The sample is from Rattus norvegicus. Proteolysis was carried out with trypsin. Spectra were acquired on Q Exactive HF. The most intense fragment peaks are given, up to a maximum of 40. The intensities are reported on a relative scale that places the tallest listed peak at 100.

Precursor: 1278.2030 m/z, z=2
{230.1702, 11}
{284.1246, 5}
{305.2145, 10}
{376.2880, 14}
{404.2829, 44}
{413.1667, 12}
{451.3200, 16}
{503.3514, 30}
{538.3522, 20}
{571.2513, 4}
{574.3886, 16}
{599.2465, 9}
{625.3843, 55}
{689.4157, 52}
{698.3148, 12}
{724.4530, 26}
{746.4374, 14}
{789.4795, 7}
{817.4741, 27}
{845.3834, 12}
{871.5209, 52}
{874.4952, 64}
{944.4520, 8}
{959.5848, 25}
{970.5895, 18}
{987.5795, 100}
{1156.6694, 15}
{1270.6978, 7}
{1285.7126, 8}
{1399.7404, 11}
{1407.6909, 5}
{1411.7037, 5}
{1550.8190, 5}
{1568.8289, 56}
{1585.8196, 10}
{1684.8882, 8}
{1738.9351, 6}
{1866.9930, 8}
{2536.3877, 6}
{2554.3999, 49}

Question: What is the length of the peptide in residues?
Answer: The peptide is 19 residues long.

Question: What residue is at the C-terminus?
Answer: Lysine, i.e. K.

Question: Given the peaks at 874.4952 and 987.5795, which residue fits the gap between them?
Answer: Here the gap is 113.0843, a match for leucine or isoleucine (L/I) with its residue mass of 113.0841.

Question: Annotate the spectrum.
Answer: 451.3200 = y1+ | 538.3522 = y2+ | 625.3843 = y3+ | 724.4530 = y4+ | 871.5209 = y5+ | 970.5895 = y6+ | 1156.6694 = y7+ | 1285.7126 = y8+ | 1568.8289 = y11+ | 1738.9351 = y13+ | 1866.9930 = y15+ | 404.2829 = b1+ | 503.3514 = b2+ | 574.3886 = b3+ | 689.4157 = b4+ | 746.4374 = b5+ | 817.4741 = b6+ | 874.4952 = b7+ | 987.5795 = b8+ | 1270.6978 = b11+ | 1399.7404 = b12+ | 1585.8196 = b13+ | 1684.8882 = b14+ | 1550.8190 = y11-H2O+ | 376.2880 = a1+ | 789.4795 = a6+ | 959.5848 = a8+ | 284.1246 = int. PGE | 413.1667 = int. PGEE | 599.2465 = int. PGEEW | 698.3148 = int. PGEEWV | 305.2145 = cleaved tag

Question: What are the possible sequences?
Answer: [TMTpro]-VVADGAGLPGEEWVFVSSK[TMTpro] (confident, 99%)

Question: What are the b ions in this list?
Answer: b1, b2, b3, b4, b5, b6, b7, b8, b11, b12, b13 and b14.